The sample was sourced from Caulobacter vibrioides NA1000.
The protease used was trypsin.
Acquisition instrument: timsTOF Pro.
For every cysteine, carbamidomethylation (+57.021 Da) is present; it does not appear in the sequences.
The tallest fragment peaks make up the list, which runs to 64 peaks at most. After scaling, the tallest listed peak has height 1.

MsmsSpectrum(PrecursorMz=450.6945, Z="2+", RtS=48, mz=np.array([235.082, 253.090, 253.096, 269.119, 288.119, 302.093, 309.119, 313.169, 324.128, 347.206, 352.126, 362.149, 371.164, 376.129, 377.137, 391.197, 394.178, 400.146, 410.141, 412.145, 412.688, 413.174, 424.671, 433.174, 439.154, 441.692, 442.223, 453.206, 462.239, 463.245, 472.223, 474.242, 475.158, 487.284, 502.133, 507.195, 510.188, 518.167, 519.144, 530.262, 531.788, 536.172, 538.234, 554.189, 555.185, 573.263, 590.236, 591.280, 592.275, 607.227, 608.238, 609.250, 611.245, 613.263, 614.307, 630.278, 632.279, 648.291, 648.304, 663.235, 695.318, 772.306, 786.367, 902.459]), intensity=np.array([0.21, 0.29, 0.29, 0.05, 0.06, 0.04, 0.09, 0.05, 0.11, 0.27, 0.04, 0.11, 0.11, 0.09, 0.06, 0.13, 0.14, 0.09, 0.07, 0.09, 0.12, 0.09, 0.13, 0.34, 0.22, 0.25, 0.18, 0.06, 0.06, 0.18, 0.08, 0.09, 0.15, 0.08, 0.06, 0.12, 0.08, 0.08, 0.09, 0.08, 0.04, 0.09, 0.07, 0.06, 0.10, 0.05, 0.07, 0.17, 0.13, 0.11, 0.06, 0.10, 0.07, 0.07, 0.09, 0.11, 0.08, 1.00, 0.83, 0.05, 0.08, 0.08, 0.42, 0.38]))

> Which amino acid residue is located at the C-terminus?
Residue: arginine (R).

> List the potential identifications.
{"DHGEDATR": 0.99}

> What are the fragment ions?
235.08 (b2-H2O) | 253.10 (b2) | 288.12 (internal DAT) | 347.21 (y3) | 439.15 (b4) | 441.69 (p-H2O²⁺) | 462.24 (y4) | 536.17 (b5-H2O) | 554.19 (b5) | 573.26 (y5-H2O) | 591.28 (y5) | 607.23 (b6-H2O) | 630.28 (y6-H2O) | 648.29 (y6)

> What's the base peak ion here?
Peak at m/z 648.291, assigned y6: the last 6 residues (GEDATR), charge 1+.